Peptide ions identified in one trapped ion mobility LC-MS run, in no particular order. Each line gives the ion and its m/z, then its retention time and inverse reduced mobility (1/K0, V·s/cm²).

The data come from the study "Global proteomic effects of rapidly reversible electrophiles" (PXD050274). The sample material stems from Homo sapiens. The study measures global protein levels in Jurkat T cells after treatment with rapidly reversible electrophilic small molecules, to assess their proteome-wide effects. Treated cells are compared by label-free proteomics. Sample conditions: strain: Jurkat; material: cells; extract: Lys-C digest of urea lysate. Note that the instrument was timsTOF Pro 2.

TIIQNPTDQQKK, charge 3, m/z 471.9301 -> 1/K0 0.746, RT 19.0 min
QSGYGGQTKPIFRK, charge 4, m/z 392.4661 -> 1/K0 0.709, RT 18.8 min
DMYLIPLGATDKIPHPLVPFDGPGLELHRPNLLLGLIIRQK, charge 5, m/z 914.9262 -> 1/K0 1.142, RT 49.1 min
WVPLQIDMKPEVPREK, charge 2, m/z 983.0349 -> 1/K0 1.161, RT 34.5 min
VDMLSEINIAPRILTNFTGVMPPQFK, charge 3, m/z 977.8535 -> 1/K0 1.016, RT 53.7 min
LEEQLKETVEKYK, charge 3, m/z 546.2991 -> 1/K0 0.792, RT 26.2 min
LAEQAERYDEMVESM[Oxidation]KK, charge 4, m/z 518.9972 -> 1/K0 0.792, RT 24.5 min
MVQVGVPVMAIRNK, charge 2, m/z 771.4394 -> 1/K0 1.069, RT 32.6 min
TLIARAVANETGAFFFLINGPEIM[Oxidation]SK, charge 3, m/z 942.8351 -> 1/K0 1.164, RT 50.1 min
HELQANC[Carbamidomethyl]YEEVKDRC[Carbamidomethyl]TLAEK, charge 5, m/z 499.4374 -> 1/K0 0.801, RT 22.4 min
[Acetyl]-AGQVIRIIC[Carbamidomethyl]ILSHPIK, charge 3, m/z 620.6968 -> 1/K0 0.854, RT 53.3 min
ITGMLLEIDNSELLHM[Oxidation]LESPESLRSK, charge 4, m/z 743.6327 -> 1/K0 0.950, RT 44.5 min
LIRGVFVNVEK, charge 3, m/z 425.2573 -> 1/K0 0.736, RT 29.4 min
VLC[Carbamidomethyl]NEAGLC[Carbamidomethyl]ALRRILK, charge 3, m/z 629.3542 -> 1/K0 0.874, RT 36.1 min
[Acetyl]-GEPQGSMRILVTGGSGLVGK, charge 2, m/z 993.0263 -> 1/K0 1.174, RT 37.9 min
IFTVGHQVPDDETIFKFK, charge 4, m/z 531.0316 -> 1/K0 0.825, RT 36.1 min
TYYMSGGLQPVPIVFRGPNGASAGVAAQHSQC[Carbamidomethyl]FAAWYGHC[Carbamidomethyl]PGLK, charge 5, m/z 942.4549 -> 1/K0 1.118, RT 39.7 min
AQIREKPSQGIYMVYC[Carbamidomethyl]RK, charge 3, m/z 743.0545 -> 1/K0 0.958, RT 23.9 min
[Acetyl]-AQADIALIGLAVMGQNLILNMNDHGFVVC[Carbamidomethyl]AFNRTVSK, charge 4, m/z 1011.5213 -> 1/K0 1.154, RT 56.8 min
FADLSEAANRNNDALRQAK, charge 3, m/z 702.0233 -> 1/K0 0.924, RT 24.4 min
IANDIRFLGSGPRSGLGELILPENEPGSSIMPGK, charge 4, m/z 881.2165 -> 1/K0 1.081, RT 41.6 min
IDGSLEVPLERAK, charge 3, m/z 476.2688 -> 1/K0 0.780, RT 29.3 min
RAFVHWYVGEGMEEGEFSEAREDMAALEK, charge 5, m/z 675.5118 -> 1/K0 0.924, RT 38.3 min
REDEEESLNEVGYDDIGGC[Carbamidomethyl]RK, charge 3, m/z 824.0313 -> 1/K0 0.986, RT 26.5 min
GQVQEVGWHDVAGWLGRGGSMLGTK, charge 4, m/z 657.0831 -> 1/K0 0.902, RT 40.6 min
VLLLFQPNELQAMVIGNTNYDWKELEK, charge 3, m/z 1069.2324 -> 1/K0 1.228, RT 52.2 min
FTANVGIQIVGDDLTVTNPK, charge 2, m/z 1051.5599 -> 1/K0 1.170, RT 41.1 min
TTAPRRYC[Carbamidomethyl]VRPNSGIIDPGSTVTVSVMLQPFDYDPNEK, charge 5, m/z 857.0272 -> 1/K0 1.093, RT 39.6 min
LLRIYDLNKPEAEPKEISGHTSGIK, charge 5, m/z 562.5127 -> 1/K0 0.873, RT 27.7 min
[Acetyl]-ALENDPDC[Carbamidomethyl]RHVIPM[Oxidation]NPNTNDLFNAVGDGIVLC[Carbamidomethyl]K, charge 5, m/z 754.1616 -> 1/K0 1.017, RT 36.4 min
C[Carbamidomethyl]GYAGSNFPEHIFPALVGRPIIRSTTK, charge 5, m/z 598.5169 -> 1/K0 0.876, RT 37.2 min
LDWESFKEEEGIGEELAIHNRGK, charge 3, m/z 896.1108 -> 1/K0 1.096, RT 36.7 min
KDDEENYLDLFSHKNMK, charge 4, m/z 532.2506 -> 1/K0 0.753, RT 31.5 min
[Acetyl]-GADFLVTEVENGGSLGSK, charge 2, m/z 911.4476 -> 1/K0 1.141, RT 46.5 min
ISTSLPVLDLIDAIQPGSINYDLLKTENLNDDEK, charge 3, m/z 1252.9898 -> 1/K0 1.205, RT 55.3 min
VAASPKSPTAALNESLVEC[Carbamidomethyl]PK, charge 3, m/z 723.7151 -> 1/K0 1.031, RT 29.4 min
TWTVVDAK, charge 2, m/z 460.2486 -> 1/K0 0.810, RT 27.1 min
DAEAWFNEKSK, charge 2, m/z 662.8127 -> 1/K0 0.957, RT 27.4 min
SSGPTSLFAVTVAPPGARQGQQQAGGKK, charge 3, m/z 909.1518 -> 1/K0 1.037, RT 31.5 min
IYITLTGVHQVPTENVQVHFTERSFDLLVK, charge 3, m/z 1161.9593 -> 1/K0 1.265, RT 41.4 min
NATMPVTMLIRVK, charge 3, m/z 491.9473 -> 1/K0 0.803, RT 36.4 min
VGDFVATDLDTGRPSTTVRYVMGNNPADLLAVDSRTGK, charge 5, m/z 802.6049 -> 1/K0 1.012, RT 39.6 min
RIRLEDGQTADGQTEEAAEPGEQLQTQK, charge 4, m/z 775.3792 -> 1/K0 0.963, RT 24.0 min
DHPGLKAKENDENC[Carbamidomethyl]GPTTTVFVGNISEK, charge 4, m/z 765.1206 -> 1/K0 0.966, RT 27.2 min
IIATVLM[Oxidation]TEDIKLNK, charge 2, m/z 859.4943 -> 1/K0 1.133, RT 34.0 min
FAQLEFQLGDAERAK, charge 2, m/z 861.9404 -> 1/K0 1.110, RT 34.3 min
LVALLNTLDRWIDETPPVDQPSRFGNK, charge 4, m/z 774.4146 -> 1/K0 0.974, RT 46.7 min
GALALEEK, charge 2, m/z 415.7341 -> 1/K0 0.765, RT 22.9 min
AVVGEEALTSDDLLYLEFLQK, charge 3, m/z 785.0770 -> 1/K0 0.974, RT 50.0 min
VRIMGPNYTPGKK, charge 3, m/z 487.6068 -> 1/K0 0.758, RT 21.0 min
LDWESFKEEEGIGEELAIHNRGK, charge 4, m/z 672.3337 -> 1/K0 0.898, RT 36.7 min
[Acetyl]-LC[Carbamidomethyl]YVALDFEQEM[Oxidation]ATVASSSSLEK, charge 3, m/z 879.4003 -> 1/K0 1.059, RT 53.4 min
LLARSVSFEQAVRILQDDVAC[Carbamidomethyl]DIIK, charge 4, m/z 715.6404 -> 1/K0 0.912, RT 48.7 min
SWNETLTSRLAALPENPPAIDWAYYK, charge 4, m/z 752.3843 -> 1/K0 0.993, RT 45.1 min
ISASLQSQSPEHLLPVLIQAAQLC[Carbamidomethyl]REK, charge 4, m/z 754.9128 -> 1/K0 1.001, RT 43.3 min